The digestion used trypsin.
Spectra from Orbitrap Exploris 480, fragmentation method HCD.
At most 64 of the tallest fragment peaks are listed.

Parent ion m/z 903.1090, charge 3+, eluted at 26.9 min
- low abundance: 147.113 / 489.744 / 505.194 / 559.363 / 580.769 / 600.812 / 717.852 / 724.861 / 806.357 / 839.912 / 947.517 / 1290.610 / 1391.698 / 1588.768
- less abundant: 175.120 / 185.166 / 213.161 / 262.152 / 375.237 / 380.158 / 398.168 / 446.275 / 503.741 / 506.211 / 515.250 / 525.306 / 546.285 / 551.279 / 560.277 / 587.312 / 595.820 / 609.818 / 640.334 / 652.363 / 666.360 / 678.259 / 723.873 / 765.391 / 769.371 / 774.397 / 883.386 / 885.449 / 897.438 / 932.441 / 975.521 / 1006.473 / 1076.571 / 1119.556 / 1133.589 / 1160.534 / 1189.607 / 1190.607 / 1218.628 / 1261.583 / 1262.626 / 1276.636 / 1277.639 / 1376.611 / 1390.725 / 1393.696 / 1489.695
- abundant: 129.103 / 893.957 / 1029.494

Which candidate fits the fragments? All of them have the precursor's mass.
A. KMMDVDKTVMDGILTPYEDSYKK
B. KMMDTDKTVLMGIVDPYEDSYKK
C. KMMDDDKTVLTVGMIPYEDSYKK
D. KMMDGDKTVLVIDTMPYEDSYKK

Option D. Number of matched b and y ions: 9 for A, 9 for B, 10 for C and 26 for D.

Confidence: 0.99
Annotated peaks:
1029.494: y8
129.103: y1-H2O
1376.611: y11
515.250: y8++
609.818: b11++
1489.695: y12
723.873: b13++
1160.534: y9
1261.583: y10
774.397: b14++
765.391: b14-H2O++
1218.628: b11
560.277: b10++
1119.556: b10
1006.473: b9
666.360: b12++
897.438: p-NH3+++
213.161: VL internal
506.211: b4
525.306: y4
185.166: VL-CO internal
551.279: b10-H2O++
678.259: b6
503.741: b9++
932.441: y7
769.371: y6
640.334: y5
505.194: PYED internal
580.769: y9++
600.812: b11-H2O++
806.357: b7
1588.768: y13
147.113: y1
839.912: b15++